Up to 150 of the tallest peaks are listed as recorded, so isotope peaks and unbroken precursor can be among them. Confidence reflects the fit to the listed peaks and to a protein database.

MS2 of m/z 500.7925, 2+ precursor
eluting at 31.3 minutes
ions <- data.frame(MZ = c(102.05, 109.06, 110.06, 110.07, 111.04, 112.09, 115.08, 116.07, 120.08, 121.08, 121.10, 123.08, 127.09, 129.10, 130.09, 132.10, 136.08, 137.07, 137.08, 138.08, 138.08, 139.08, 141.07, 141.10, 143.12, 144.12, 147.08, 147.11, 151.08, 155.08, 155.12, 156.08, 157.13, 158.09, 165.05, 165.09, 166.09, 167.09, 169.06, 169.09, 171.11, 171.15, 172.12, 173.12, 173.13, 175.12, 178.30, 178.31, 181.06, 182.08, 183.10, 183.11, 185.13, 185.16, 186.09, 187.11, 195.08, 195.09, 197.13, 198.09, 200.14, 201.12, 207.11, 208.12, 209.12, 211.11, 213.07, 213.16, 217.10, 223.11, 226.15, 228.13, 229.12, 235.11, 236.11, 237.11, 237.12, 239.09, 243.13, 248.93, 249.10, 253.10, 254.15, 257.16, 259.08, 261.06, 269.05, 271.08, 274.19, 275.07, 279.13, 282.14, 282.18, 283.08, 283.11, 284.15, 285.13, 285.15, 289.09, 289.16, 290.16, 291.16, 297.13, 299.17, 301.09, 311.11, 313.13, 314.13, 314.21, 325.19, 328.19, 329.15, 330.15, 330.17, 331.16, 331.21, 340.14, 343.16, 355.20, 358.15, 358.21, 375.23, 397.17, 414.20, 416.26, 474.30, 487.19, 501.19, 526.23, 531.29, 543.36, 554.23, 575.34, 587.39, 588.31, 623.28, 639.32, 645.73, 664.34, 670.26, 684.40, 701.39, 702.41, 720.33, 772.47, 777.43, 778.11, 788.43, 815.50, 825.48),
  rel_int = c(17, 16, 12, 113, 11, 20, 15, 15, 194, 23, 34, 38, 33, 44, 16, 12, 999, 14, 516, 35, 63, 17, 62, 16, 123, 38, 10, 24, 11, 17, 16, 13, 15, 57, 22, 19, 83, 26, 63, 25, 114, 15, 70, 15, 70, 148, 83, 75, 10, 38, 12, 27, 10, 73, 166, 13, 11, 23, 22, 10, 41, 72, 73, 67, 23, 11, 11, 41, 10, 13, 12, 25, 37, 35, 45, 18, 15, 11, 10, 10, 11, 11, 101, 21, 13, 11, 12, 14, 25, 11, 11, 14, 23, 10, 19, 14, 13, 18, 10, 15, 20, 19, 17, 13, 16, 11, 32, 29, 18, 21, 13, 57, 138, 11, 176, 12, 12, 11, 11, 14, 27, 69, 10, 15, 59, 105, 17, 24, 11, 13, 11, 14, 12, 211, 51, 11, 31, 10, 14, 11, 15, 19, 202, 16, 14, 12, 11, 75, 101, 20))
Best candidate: ANLDLVTVR (confidence 99%)
Chemical formula: C43H77N13O14 | Calculated mass: 999.5713 Da | Explained intensity: 20% | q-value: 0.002 | Termini: one end was not made by the enzyme | Residues whose order the peaks leave open: A1-N2
Peak labels: 587.39 y5, 702.41 y6, 186.09 b2, 175.12 y1, 474.30 y4, 815.50 y7, 375.23 y3, 169.06 b2-NH3, 158.09 a2, 358.21 y3-NH3, 274.19 y2, 257.16 y2-NH3, 112.09 Imm-R-NH3, 314.21 int(LVT), 414.20 b4, 684.40 y6-H2O, 282.14 b3-NH3, 328.19 int(DLV), 299.17 b3, 343.16 int(NLD), 397.17 b4-NH3

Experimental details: Sample from Scylla paramamosain. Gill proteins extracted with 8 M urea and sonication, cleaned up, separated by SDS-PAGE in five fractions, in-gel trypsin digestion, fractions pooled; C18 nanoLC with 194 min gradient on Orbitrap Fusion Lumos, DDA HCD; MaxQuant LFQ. The proteins were cleaved with trypsin. Instrument: Orbitrap Fusion Lumos, HCD.